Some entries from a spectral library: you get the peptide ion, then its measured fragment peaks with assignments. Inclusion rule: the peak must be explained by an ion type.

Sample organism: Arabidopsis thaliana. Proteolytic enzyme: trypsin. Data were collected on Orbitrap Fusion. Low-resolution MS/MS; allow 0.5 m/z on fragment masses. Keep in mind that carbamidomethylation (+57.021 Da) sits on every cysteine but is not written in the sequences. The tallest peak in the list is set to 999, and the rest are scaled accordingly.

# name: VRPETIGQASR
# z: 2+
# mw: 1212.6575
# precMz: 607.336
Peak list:
175.1  133 <y(1)>;
239.1  365 <b(2)-NH3>;
256.1  178 <b(2)>;
471.0  87 <y(9)-H2O++>;
479.9  143 <y(9)++>;
482.3  62 <b(4)>;
518.2  70 <y(5)>;
583.2  49 <b(5)>;
598.6  237 <p-H2O++>;
732.3  131 <y(7)>;
735.5  35 <b(7)-H2O>;
861.4  69 <y(8)>;
881.6  71 <b(8)>;
882.5  39 <b(8) isotope>;
924.5  42 <a(9)>;
941.5  48 <y(9)-NH3>;
952.4  78 <b(9)>;
953.6  51 <b(9) isotope>;
958.5  999 <y(9)>;
959.5  612 <y(9) isotope>;
1011.6  56 <a(10)>;
1039.6  120 <b(10)>;
1040.7  67 <b(10) isotope>
Confidence: very high, 99%

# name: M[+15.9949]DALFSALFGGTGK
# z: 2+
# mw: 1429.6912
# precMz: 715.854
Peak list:
262.9  373 <b(2)>;
334.1  688 <b(3)>;
362.1  375 <y(4)>;
419.2  537 <y(5) or a(4)>;
594.1  316 <b(5)>;
642.3  345 <y(13)++>;
679.5  999 <y(7)>;
680.6  579 <y(7) isotope>;
837.4  813 <y(9)>;
865.4  459 <b(8)>;
984.5  778 <y(10)>;
985.6  358 <y(10) isotope>;
1097.6  598 <y(11)>
Confidence: very high, 99%

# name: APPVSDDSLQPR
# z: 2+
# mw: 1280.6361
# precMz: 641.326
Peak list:
141.0  251 <a(2)>;
169.1  134 <b(2)>;
175.0  80 <y(1)>;
347.2  76 <b(4)-H2O>;
365.2  94 <b(4)>;
557.6  133 <y(10)++>;
600.5  144 <y(5)>;
606.1  767 <y(11)++>;
632.3  117 <p-H2O++>;
715.4  140 <y(6)>;
917.5  312 <y(8)>;
918.5  130 <y(8) isotope>;
1016.4  143 <y(9)>;
1017.4  111 <y(9) isotope>;
1113.5  999 <y(10)>;
1114.5  764 <y(10) isotope>
Confidence: very high, 99%

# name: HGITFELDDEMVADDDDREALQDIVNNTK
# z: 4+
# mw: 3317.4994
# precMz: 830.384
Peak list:
231.1  66 <y(2)-NH3>;
362.2  78 <y(3)>;
459.3  65 <y(4)-NH3>;
476.2  153 <y(4)>;
556.4  84 <b(5)>;
575.4  180 <y(5)>;
579.3  67 <b(10)++>;
657.3  70 <a(6)>;
685.4  324 <b(6)>;
686.3  125 <b(6) isotope>;
688.4  142 <y(6)>;
689.5  68 <y(6) isotope>;
700.8  74 <y(12)++>;
758.6  167 <y(13)++ or y(20)-H2O+++>;
798.4  118 <b(7)>;
803.5  175 <y(7)>;
815.8  104 <y(14)++>;
873.6  205 <y(15)++>;
913.5  204 <b(8)>;
914.4  108 <b(8) isotope>;
922.1  87 <y(16)-H2O++ or y(24)+++>;
930.8  266 <y(16)++>;
931.6  341 <y(8)>;
932.5  86 <y(8) isotope>;
966.7  999 <y(17)++>;
1016.1  592 <y(18)++>;
1028.5  239 <b(9)>;
1029.5  173 <b(9) isotope>;
1058.4  67 <b(28)+++>;
1081.7  178 <y(19)++>;
1102.6  94 <b(19)++>;
1137.8  80 <b(20)++ or y(20)-NH3++>;
1157.5  768 <b(10)>;
1158.5  357 <b(10) isotope>;
1260.7  70 <a(11)>;
1288.6  271 <b(11)>;
1289.6  240 <b(11) isotope>
Confidence: very high, 99%

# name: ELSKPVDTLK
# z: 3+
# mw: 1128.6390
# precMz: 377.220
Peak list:
147.1  422 <y(1)>;
225.2  145 <b(2)-H2O>;
260.2  167 <y(2)>;
288.2  123 <y(5)++>;
312.1  584 <b(3)-H2O>;
336.8  163 <y(6)++>;
361.3  280 <y(3)>;
476.2  608 <y(4)>;
477.2  135 <y(4) isotope>;
537.3  136 <b(5)-H2O>;
575.3  130 <y(5)>;
654.5  165 <b(6)>;
672.4  999 <y(6)>;
673.4  206 <y(6) isotope>
Confidence: very high, 99%